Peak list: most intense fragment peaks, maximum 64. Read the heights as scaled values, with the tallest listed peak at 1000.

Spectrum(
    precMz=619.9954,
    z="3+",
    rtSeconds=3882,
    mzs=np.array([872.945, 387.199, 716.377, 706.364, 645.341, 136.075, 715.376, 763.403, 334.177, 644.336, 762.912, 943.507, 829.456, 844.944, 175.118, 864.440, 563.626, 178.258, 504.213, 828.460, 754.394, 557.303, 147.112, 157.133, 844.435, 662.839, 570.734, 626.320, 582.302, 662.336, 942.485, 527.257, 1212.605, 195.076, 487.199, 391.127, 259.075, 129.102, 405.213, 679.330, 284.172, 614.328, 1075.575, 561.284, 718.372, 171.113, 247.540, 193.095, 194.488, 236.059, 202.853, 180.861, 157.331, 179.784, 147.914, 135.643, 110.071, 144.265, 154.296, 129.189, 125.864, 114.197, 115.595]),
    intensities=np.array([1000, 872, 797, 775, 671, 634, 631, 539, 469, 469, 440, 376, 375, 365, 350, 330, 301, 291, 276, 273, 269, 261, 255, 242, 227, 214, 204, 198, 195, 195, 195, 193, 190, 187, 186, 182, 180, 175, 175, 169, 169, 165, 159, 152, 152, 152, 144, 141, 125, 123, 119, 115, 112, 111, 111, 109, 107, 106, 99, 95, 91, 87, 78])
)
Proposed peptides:
#1 IGYIAQHALQHVNEHK, 99%
Modified residues: none
Theoretical neutral mass: 1856.9646 Da
Matched intensity: 39%
Bonds covered: 10 of 15
Order not fixed by the main ion series: A5-Q6, A8-H11, N13-E14
Labelled peaks: y15++ at 872.945; y12++ at 706.364; imm. Y at 136.075; b3+ at 334.177; y13++ at 762.912; y15-NH3++ at 864.440; y13-NH3++ at 754.394; y1+ at 147.112; y14++ at 844.435; y11-NH3++ isotope at 662.839; y5+ at 626.320; y15+++ at 582.302; y11-NH3++ at 662.336; y4+ at 527.257; y10+ at 1212.605; y1-H2O+ at 129.102; internal-GYIA at 405.213; y2+ at 284.172; precursor-NH3+++ at 614.328; y9+ at 1075.575; b2+ at 171.113; imm. H at 110.071

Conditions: Recorded for this sample: organism: Saccharomyces cerevisiae. Proteins were digested with trypsin. Fragmentation = HCD.